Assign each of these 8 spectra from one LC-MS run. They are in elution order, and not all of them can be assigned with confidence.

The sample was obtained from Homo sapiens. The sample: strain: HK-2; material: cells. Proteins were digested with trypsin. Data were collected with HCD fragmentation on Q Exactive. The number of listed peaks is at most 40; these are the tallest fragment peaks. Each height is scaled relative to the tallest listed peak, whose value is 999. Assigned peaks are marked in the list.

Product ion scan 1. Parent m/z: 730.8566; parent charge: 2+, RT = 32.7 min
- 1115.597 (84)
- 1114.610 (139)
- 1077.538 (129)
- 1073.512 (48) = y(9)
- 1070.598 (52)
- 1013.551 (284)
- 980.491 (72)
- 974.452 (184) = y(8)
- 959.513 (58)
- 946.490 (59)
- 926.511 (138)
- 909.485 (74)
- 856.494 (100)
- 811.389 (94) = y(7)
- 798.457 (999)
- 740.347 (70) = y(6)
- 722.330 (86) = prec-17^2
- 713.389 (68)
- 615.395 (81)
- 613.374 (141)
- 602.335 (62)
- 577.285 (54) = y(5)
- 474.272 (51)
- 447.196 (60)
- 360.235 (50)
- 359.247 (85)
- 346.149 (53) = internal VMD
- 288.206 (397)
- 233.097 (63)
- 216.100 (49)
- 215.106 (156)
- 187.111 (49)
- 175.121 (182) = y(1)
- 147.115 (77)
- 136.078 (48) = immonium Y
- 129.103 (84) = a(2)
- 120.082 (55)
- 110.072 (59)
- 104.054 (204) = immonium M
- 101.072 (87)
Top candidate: VGSGSVYAYGVMDR [90%]

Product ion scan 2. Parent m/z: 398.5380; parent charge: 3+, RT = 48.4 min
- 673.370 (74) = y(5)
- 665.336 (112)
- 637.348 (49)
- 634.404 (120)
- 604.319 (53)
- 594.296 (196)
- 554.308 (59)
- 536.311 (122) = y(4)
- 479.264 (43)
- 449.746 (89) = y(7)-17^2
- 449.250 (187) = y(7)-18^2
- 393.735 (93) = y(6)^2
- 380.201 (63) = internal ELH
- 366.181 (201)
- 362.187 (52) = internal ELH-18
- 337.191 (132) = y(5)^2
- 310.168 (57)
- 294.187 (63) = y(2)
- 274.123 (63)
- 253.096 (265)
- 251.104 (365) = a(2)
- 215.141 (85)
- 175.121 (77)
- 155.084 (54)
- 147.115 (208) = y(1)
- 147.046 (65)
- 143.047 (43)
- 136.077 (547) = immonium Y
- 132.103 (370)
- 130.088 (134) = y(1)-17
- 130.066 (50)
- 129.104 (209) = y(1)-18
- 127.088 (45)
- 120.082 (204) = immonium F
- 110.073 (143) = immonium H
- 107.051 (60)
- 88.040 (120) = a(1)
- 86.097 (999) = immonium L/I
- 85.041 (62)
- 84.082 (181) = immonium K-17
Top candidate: DYELHELFK [99%]

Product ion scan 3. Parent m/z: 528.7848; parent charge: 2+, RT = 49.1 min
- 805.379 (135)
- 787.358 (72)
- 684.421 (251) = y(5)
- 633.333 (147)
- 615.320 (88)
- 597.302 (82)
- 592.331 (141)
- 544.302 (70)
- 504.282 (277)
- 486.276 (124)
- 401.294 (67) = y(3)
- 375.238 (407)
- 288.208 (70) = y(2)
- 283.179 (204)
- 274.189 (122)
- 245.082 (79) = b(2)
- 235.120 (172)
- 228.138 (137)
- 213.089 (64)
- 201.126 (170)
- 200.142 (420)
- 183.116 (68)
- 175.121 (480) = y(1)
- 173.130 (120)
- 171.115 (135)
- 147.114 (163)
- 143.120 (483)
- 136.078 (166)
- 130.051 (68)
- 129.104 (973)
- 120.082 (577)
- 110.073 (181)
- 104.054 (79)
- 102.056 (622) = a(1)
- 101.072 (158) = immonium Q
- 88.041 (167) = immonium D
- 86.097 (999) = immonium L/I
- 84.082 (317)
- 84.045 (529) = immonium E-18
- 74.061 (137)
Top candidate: EDQPWLLR [70%]

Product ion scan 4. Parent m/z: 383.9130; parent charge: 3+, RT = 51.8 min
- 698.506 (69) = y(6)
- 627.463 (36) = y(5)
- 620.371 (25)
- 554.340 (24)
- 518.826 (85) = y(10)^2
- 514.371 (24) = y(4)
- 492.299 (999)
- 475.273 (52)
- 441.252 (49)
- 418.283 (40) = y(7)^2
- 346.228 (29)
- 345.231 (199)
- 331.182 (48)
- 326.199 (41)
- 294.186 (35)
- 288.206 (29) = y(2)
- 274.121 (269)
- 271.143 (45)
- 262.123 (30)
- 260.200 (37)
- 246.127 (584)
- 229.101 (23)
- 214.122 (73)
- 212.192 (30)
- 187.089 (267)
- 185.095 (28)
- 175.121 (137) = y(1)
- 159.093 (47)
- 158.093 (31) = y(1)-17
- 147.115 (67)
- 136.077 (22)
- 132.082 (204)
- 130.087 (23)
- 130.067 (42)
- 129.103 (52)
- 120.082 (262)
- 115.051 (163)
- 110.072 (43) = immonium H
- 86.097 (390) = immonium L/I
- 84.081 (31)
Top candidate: LGGSHALLLLR [95%]

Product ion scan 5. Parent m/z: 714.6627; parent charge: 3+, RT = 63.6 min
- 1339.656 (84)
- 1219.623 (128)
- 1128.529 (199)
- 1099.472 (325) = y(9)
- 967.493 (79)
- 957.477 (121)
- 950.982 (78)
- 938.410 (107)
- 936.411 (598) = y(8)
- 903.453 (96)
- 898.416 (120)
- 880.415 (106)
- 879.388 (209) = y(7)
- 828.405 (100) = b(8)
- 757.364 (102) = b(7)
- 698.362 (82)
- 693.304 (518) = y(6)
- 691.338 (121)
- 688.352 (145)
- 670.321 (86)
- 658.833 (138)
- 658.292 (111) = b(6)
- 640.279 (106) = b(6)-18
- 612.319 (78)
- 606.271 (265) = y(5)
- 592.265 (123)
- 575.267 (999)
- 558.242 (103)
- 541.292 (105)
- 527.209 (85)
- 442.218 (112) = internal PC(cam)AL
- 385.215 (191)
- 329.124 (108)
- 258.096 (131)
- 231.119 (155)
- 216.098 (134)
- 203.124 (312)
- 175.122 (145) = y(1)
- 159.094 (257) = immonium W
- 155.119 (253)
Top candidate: ESPC(cam)ALVASQYGWSGNMER [99%]

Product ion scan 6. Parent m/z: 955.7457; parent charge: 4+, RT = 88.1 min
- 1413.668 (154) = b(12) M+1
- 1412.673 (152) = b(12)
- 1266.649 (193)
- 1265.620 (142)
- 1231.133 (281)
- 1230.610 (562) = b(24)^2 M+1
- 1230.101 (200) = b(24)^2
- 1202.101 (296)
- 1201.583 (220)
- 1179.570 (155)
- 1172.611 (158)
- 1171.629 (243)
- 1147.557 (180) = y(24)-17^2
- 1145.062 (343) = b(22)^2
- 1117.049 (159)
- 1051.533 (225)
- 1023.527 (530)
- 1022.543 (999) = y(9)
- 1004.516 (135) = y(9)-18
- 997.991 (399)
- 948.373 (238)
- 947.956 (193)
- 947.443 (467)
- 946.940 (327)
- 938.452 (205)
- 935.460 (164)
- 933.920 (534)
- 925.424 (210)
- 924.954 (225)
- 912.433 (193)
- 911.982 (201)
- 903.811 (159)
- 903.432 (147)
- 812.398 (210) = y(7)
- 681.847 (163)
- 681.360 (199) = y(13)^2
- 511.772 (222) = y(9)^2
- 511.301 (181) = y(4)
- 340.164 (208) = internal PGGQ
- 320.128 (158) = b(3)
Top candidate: GDFFPPERPQQLPHGLGGIGMGLGPGGQPIDAN(deam)HLNK [50%]

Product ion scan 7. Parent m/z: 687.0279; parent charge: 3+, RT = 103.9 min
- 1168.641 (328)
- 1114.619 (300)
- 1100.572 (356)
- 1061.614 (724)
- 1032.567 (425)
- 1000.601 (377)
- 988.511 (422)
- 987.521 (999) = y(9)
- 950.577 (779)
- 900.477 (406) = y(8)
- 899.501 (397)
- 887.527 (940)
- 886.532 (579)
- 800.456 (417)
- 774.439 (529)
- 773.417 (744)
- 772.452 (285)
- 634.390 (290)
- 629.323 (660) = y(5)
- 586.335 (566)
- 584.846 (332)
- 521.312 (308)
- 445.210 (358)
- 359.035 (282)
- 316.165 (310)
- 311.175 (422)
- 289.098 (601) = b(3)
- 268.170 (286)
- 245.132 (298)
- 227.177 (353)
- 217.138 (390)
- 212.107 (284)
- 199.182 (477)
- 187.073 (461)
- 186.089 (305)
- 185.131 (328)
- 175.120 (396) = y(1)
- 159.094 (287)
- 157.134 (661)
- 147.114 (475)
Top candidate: AGC(cam)LLPFAEISGTIPHGYR [90%]

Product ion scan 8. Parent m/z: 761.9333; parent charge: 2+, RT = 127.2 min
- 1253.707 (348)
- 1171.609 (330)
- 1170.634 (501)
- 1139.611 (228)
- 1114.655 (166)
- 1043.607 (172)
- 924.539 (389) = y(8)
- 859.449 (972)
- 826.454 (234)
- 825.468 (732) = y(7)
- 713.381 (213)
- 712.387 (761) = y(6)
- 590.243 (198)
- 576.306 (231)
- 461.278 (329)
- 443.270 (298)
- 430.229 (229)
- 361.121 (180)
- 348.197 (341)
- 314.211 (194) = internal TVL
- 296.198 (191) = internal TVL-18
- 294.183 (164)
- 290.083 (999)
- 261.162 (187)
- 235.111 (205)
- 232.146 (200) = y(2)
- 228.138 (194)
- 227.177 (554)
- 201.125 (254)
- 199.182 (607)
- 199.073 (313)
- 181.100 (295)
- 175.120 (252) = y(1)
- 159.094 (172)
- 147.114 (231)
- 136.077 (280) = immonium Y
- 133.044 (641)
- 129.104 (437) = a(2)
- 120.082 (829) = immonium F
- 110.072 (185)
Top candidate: GVINNTVLGYFIGR [90%]